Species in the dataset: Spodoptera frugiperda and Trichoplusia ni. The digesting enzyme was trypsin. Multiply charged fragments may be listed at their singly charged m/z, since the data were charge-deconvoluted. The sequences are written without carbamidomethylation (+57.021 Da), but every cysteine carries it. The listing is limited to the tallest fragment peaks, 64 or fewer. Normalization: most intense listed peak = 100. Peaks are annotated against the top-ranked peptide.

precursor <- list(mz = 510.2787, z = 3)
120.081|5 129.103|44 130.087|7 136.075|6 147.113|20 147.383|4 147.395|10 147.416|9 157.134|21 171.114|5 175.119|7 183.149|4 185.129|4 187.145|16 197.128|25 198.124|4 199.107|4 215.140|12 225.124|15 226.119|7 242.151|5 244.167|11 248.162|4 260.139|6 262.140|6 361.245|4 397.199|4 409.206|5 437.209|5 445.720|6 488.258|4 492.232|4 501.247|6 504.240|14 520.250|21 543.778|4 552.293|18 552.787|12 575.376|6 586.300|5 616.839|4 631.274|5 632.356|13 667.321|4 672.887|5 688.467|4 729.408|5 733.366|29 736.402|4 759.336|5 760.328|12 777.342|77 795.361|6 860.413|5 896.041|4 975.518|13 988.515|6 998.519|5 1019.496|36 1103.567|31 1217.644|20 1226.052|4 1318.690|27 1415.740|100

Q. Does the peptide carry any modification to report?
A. No reportable modification.

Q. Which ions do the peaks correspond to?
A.
147.113  y(1)
504.240  y(4)
975.518  y(8)
488.258  y(8)++
552.787  y(9)++
1217.644  y(10)
1318.690  y(11)
1415.740  y(12)
129.103  y(1)-H2O
130.087  y(1)-NH3
543.778  y(9)-H2O++
183.149  a(2)

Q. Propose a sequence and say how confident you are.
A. LPTLETEIKDQNK (very strong)